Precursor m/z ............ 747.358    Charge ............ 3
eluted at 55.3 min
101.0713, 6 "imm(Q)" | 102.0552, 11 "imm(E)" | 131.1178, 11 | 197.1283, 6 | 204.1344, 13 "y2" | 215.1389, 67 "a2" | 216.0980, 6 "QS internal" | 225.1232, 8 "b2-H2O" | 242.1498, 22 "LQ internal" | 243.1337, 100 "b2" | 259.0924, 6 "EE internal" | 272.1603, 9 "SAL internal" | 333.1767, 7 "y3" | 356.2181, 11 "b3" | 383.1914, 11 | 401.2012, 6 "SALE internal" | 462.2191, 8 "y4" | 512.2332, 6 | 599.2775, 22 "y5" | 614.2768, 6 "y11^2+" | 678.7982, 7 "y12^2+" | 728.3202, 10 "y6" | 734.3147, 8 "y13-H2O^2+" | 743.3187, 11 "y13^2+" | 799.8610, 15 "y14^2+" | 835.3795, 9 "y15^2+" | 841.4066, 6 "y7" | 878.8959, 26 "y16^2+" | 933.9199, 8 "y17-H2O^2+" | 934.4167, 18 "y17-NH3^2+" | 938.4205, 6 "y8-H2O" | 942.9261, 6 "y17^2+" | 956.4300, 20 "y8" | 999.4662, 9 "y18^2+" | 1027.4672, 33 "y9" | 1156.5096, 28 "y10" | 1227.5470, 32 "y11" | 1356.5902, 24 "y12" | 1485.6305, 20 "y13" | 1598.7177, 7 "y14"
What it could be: {"LELQSALEEAEAS[+27.9949]LEHEEGK": 0.90}
Modifications: formylation on S13; Chemical formula: C94H150N24O39; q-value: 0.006; From protein: Myosin-6 (MYH6, P13533); Stretches of unproven order: L1-E2, G19-K20

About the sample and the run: Derived from Homo sapiens. Experimental condition: material: right atrium biopsy; clinical group: mitral valve regurgitation; fraction: 7. The proteins had been digested by trypsin. Precursors were fragmented using HCD; instrument: Q Exactive.